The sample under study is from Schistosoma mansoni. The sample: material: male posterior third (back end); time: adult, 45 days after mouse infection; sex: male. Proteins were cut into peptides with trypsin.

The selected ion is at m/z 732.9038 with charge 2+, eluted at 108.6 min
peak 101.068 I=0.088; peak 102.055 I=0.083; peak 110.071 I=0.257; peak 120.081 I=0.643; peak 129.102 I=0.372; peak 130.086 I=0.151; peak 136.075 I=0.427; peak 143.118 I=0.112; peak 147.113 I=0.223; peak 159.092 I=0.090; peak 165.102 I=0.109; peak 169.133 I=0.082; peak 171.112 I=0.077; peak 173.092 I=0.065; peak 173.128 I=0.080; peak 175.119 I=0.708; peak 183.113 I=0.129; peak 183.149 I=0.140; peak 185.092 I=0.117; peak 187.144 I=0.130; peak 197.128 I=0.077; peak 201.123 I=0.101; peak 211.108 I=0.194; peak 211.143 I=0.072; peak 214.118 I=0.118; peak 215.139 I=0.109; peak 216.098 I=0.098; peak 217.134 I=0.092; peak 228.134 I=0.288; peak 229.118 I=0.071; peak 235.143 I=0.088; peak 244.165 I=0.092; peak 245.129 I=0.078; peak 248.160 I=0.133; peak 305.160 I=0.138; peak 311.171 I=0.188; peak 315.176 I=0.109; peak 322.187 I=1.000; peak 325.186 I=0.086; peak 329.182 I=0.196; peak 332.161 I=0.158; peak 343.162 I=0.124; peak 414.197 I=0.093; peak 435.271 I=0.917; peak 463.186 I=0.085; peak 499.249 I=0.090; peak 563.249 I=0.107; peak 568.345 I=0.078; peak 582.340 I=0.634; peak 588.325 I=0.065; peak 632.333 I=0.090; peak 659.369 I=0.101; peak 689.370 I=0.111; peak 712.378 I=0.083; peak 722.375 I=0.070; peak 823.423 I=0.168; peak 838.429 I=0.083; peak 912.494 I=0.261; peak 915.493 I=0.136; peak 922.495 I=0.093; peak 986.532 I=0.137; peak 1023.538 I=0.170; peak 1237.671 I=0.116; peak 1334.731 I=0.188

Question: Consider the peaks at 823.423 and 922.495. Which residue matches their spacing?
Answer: The spacing comes out at 99.072. That corresponds to valine (V), residue mass 99.068.

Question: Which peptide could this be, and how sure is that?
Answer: LNTLTVTTEMITK
Confidence in the match: confident, 98%

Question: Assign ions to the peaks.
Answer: immonium E (102.06) | y1-H2O+ (129.10) | y1-NH3+ (130.09) | y1+ (147.11) | b2-NH3+ (211.11) | b2+ (228.13) | y2+ (248.16) | b3-H2O+ (311.17) | b3+ (329.18) | y6+ (722.38) | y7+ (823.42) | y8+ (922.50) | y9+ (1023.54) | y11+ (1237.67)